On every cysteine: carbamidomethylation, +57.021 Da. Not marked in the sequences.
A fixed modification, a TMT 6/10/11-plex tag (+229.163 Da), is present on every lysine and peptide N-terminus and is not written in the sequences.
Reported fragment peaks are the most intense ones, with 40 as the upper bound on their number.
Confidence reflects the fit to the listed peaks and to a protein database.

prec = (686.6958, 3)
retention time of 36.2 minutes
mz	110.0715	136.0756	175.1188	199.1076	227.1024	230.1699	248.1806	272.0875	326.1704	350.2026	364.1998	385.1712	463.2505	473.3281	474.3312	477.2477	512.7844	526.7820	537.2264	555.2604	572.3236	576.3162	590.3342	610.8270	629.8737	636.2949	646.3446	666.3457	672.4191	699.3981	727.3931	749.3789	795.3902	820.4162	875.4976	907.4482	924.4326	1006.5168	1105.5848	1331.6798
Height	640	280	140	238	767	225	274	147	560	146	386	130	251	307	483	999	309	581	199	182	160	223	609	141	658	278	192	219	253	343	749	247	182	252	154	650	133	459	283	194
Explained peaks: 175.1188 -> y1 +R | 537.2264 -> y4 +AMC | 636.2949 -> y5 +V | 749.3789 -> y6 +L | 820.4162 -> y7 +A | 907.4482 -> y8 +S | 1006.5168 -> y9 +V | 1105.5848 -> y10 +V | 1331.6798 -> y12 +PE | 666.3457 -> y12²⁺ | 590.3342 -> b4 | 727.3931 -> b5 +H | 364.1998 -> b5²⁺ | 477.2477 -> b7²⁺ +PE | 526.7820 -> b8²⁺ +V | 576.3162 -> b9²⁺ +V | 572.3236 -> b4-H2O | 610.8270 -> b10-H2O²⁺ | 646.3446 -> b11-H2O²⁺ | 699.3981 -> a5 | 199.1076 -> internal PE-CO | 227.1024 -> internal PE | 326.1704 -> internal PEV | 110.0715 -> immonium H | 230.1699 -> intact tag
Peptide call: GTTTHPEVVSALVAMCR
Certainty: firm, 99%
Mods: only the fixed ones; Calculated mass: 2057.0601 Da; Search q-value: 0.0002; Neutral mass: 2057.066 Da

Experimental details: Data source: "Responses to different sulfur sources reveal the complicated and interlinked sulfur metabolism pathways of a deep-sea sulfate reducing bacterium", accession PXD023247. The analysed material came from Oceanidesulfovibrio marinus. Experimental condition: run type: fraction series; strain: CS1; material: cells. Protease used: trypsin. Instrument used: Q Exactive Plus. Fragmentation used: HCD.